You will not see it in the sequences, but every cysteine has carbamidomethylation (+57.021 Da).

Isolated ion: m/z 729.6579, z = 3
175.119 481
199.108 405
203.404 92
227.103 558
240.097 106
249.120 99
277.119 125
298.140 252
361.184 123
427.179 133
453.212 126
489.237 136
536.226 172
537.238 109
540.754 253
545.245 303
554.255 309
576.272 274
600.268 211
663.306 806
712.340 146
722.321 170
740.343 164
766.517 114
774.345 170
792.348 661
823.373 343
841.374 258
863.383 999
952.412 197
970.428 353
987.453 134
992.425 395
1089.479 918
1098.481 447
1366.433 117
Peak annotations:
175.119  y1
361.184  y3
489.237  y4
576.272  y5
663.306  y6
792.348  y7
863.383  y8
992.425  y9
1089.479  y10
545.245  y10(2+)
453.212  b4
554.255  b5
740.343  b6
841.374  b7
970.428  b8
1098.481  b9
774.345  y7-H2O
600.268  y11-H2O(2+)
298.140  b3-H2O
722.321  b6-H2O
823.373  b7-H2O
952.412  b8-H2O
712.340  a6
199.108  internal PE-CO
227.103  internal PE
427.179  internal PEAE
Putative IDs: {"VSEHTWTEQPEAESSQADR": "99%"}
Modified residues: none | Calculated monoisotopic mass: 2185.9512 Da | Explained intensity: 88% | Bond coverage: 14 of 18 | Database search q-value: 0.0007 | Observed mass: 2185.952 Da | Cleavage: one end was not made by the enzyme

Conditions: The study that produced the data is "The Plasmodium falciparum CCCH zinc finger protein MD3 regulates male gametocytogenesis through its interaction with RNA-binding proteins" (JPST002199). Recorded for this sample: organism: Plasmodium falciparum. Digested with trypsin. Fragmentation method: HCD.